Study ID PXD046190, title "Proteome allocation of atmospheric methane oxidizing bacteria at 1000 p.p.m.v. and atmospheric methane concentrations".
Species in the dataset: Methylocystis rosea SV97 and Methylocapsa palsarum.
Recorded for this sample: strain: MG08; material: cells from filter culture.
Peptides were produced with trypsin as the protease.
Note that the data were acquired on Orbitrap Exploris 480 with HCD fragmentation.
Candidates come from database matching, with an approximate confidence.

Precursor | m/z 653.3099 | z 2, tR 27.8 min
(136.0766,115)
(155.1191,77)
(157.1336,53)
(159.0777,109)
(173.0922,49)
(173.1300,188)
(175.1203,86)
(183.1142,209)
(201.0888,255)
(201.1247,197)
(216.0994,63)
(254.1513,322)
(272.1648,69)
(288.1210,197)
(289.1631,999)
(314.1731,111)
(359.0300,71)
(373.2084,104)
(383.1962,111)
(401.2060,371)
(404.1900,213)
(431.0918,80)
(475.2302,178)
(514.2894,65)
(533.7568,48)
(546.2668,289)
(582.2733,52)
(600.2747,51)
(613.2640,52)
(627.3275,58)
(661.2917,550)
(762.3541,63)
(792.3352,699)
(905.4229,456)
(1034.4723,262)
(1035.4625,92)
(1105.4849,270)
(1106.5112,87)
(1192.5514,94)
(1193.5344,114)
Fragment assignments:
175.12 y1 +R
289.16 y2 +N
404.19 y3 +N[Deamidated]
475.23 y4 +A
546.27 y5 +A
661.29 y6 +D
792.34 y7 +M
905.42 y8 +L
1034.47 y9 +E
1105.48 y10 +A
1192.55 y11 +S
201.12 b2 +LS
272.16 b3 +A
401.21 b4 +E
514.29 b5 +L
183.11 b2-H2O
254.15 b3-H2O
383.20 b4-H2O
627.33 b6-H2O
173.13 a2
373.21 a4
159.08 int(SA)
173.09 int(AE-CO)
201.09 int(AE)
288.12 int(SAE)
314.17 int(AEL)
Matches:
1. LSAELMDAAN[Deamidated]NR, probability 95%
PTMs: deamidation on N10 | Mass error: +1.7 ppm | Source protein: Small ribosomal subunit protein uS7 (rpsG, A0A1I3YEC1) | Protein positions: 120-131 | Observed mass: 1304.605 Da